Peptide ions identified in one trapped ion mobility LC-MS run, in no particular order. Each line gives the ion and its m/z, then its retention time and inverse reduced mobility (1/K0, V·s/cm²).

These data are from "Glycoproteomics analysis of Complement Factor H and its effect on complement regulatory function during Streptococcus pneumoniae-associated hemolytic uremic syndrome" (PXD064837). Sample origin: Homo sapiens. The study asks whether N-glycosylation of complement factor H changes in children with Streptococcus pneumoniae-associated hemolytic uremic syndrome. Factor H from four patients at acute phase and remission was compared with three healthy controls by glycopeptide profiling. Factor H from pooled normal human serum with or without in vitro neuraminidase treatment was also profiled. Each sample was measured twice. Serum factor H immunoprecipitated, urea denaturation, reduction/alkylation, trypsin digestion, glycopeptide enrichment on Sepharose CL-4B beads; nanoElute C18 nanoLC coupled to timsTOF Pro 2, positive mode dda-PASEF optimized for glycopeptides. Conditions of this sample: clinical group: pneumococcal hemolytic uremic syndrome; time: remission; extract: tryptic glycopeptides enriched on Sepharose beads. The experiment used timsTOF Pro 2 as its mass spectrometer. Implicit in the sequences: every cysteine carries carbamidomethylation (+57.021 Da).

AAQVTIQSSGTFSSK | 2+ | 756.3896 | 8.9 min | 1.032
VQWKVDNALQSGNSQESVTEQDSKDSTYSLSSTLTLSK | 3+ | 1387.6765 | 14.2 min | 1.293
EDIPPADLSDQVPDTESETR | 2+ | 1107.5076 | 10.9 min | 1.173
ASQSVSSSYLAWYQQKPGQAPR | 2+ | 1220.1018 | 12.8 min | 1.397
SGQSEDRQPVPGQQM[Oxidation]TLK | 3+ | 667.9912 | 6.4 min | 0.863